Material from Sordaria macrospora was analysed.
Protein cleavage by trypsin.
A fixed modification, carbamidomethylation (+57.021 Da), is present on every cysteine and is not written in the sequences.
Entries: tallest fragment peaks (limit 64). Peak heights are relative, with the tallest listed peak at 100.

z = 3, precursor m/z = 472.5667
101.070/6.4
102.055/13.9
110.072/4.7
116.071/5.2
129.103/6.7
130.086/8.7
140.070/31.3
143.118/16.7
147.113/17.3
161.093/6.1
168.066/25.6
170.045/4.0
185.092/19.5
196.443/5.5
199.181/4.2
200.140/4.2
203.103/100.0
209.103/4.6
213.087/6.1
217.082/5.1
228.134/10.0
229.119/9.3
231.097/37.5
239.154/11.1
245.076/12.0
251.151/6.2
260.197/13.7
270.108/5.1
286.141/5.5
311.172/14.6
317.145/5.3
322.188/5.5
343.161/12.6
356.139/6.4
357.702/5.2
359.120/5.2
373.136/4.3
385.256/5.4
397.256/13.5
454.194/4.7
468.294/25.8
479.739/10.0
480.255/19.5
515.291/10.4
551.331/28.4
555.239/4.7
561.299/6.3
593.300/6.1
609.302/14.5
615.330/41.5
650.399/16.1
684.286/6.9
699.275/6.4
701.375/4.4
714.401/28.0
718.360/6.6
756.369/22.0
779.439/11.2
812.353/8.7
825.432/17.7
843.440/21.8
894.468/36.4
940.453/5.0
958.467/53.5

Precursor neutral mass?
(m/z − 1.00728) × 3 = 1414.678 Da.

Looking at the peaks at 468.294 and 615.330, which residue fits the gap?
A difference of 147.036 is observed; it matches methionine (M) with oxidation, residue mass 147.035.

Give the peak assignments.
y1 147.113, y2 260.197, y3 397.256, y4 468.294, y5 615.330, y6 714.401, y6²⁺ 357.702, y7 843.440, y8 958.467, y8²⁺ 479.739, y11²⁺ 593.300, b2 231.097, y1-H2O 129.103, y1-NH3 130.086, y5-CH4SO 551.331, y6-CH4SO 650.399, y7-CH4SO 779.439, y7-H2O 825.432, y8-CH4SO 894.468, y8-H2O 940.453, y11-CH4SO²⁺ 561.299, b2-H2O 213.087, b3-H2O 270.108, b6-H2O 555.239, b7-H2O 684.286, a2 203.103, internal-AH 209.103, internal-DE-CO 217.082, internal-GGI 228.134, internal-ID 229.119, internal-DE 245.076, internal-HI 251.151, internal-GID 286.141, internal-AHI 322.188, internal-GGID 343.161, internal-M[Oxidation]AH 356.139, imm(E) 102.055, imm(H) 110.072

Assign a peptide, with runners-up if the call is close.
TEGGIDEVM[Oxidation]AHIK [near certain]

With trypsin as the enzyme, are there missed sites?
It has none.

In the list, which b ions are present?
b2.

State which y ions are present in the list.
y1, y2, y3, y4, y5, y6, y7, y8 and y11.

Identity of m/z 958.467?
The peak at m/z 958.467 belongs to y8, i.e. the last 8 residues (DEVMAHIK), charge 1+.